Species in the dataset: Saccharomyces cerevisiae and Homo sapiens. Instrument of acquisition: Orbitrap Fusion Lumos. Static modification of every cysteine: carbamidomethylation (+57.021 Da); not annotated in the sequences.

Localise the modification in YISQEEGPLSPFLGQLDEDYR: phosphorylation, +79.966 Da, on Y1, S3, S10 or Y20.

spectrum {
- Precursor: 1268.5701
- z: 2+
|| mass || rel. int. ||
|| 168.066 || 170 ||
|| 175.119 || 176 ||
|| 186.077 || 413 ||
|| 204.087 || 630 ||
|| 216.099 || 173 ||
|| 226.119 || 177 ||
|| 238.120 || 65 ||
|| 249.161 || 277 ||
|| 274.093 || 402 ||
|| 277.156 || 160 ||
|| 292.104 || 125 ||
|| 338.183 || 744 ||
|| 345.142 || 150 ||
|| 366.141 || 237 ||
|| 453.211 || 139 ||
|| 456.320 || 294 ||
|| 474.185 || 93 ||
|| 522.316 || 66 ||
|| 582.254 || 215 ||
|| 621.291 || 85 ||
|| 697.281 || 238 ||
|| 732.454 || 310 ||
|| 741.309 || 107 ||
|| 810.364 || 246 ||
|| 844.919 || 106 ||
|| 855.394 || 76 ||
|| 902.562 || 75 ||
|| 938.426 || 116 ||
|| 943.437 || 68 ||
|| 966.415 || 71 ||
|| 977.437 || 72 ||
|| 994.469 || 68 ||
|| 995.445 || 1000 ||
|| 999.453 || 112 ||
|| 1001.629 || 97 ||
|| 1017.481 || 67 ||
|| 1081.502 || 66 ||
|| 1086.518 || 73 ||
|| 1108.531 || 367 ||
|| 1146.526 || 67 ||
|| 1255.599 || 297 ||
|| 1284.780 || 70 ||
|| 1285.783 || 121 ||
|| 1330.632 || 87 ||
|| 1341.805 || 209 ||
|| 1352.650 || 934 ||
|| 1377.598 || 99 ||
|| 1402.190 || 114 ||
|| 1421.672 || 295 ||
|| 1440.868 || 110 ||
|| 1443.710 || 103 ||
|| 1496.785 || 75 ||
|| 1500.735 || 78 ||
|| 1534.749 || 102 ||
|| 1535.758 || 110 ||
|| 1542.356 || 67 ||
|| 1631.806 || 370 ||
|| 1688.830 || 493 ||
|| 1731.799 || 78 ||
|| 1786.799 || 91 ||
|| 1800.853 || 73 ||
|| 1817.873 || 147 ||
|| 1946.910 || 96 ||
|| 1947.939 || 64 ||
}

YISQEEGPLS(ph)PFLGQLDEDYR, with S10 as the site. Judged by b5 at 621.291 and y15 at 1786.799, the fit is to S10 and not to S3. The evidence from b2 at 277.156, b5 at 621.291 and y15 at 1786.799 fits S10 and not Y1. Ion evidence (y2 at 338.183, y8 at 995.445 and y11 at 1352.650) fits S10, not Y20.

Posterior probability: 99%
Assigned peaks:
  175.119 y1
  338.183 y2
  453.211 y3
  582.254 y4
  697.281 y5
  810.364 y6
  938.426 y7
  995.445 y8
  1108.531 y9
  1255.599 y10
  1352.650 y11
  1786.799 y15
  277.156 b2
  621.291 b5
  977.437 y8-H2O
  1421.672 y12-H3PO4
  1534.749 y13-H3PO4
  1631.806 y14-H3PO4
  1688.830 y15-H3PO4
  844.919 y15-H3PO4++
  1817.873 y16-H3PO4
  1946.910 y17-H3PO4
  1081.502 y19-H3PO4++
  1086.518 b10-H3PO4
  1330.632 b12-H3PO4
  1443.710 b13-H3PO4
  1500.735 b14-H3PO4
  249.161 a2
  216.099 int(SQ)
  345.142 int(SQE)
  474.185 int(SQEE)
  1535.758 y13-H3PO4 isotope
  1947.939 y17-H3PO4 isotope